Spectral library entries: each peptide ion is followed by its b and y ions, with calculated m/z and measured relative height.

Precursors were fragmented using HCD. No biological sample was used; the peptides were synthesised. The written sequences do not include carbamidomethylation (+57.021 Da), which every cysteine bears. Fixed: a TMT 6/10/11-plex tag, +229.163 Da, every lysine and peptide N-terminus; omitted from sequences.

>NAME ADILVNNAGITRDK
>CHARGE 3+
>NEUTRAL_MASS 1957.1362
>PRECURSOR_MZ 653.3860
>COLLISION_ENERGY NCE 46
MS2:
(416.234 100) <b2>
(642.402 61) <b4>
(529.318 55) <b3>
(376.276 47) <y1>
(741.471 21) <b5>
(491.303 20) <y2>
(301.207 14) <b1>
(855.514 9) <b6>
(1217.680 9) <y9>
(715.420 7) <y11²⁺>
(918.557 7) <y6>
(1316.748 6) <y10>
(658.878 5) <y10²⁺>
(771.962 4) <y12²⁺>
(969.557 4) <b7>
(989.594 4) <y7>
(1097.615 4) <b9>
(459.782 3) <y6²⁺>
(495.301 3) <y7²⁺>
(609.344 3) <y9²⁺>
(829.475 3) <y13²⁺>
(1103.637 3) <y8>
(374.729 2) <y4²⁺>
(552.322 2) <y8²⁺>
(748.451 2) <y4>
(791.941 2) <b13²⁺>
(1429.832 2) <y11>
(324.206 1) <y3²⁺>

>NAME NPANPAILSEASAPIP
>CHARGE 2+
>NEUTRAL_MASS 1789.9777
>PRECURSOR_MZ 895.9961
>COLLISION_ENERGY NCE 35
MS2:
(794.436 100) <b6>
(626.346 95) <b4>
(907.520 87) <b7>
(1020.604 33) <b8>
(344.213 24) <b1>
(326.207 19) <y3>
(512.303 18) <b3>
(116.071 12) <y1>
(1107.636 10) <b9>
(1447.779 10) <y15>
(1307.716 9) <b11>
(1236.679 7) <b10>
(1394.748 7) <b12>
(1465.785 7) <b13>
(229.155 4) <y2>
(723.399 4) <b5>

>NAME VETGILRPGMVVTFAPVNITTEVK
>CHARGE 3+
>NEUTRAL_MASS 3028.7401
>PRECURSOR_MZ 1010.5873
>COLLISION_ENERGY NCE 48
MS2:
(376.276 100) <y1>
(729.434 75) <b5>
(616.350 72) <b4>
(329.239 51) <b1>
(458.281 50) <b2>
(475.344 50) <y2>
(791.963 38) <b13²⁺>
(865.497 35) <b14²⁺>
(842.518 33) <b6>
(806.482 30) <y5>
(705.434 25) <y4>
(559.329 22) <b3>
(604.387 22) <y3>
(901.016 22) <b15²⁺>
(741.439 21) <b12²⁺>
(691.905 14) <b11²⁺>
(642.371 12) <b10²⁺>
(499.813 10) <b7²⁺>
(1033.609 8) <y7>
(919.566 6) <y6>
(998.620 6) <b7>
(576.851 5) <b9²⁺>
(1056.098 5) <b18²⁺>
(824.480 4) <y13²⁺>
(1382.803 4) <b11>

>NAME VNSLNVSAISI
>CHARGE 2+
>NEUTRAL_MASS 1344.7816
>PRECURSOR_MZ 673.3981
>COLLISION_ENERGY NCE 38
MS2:
(757.441 100) <b5>
(643.398 57) <b4>
(530.314 37) <b3>
(1014.578 34) <b8>
(219.134 30) <y2>
(943.541 29) <b7>
(856.509 24) <b6>
(132.102 7) <y1>
(329.239 7) <b1>
(443.282 6) <b2>
(332.218 3) <y3>

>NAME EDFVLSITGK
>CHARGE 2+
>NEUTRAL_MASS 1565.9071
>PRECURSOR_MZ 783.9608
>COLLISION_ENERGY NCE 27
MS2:
(474.240 100) <b2>
(1093.682 69) <y8>
(720.377 68) <b4>
(734.461 64) <y5>
(534.345 61) <y3>
(833.461 55) <b5>
(847.545 54) <y6>
(621.308 32) <b3>
(433.297 30) <y2>
(920.493 30) <b6>
(359.213 27) <b1>
(647.429 25) <y4>
(946.613 24) <y7>
(1208.709 23) <y9>
(1134.624 20) <b8>
(1033.577 19) <b7>
(376.276 16) <y1>